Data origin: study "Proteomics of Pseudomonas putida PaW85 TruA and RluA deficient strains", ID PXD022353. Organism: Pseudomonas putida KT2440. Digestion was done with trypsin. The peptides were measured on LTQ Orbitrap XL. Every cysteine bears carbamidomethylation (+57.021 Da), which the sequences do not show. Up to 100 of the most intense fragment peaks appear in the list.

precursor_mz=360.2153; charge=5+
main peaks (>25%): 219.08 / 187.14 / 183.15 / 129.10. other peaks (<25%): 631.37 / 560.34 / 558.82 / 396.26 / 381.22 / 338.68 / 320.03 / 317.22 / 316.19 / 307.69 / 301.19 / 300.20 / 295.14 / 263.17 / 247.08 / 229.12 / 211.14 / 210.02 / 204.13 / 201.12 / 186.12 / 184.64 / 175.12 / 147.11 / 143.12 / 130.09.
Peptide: GKPIATIKDELADKLGK
ID confidence: 0.99
Explained intensity: 51%
Cleavages seen: 8 of 16
Source protein: Dipeptidase (PP_0203, Q88RC9)
Location: 454-470
Measured neutral mass: 1796.040 Da
Marked peaks: 147.11 y_1, 204.13 y_2, 317.22 y_3, 560.34 y_5, 631.37 y_6, 316.19 y_6++, 558.82 y_10++, 186.12 b_2, 396.26 b_4, 129.10 y_1-H2O, 130.09 y_1-NH3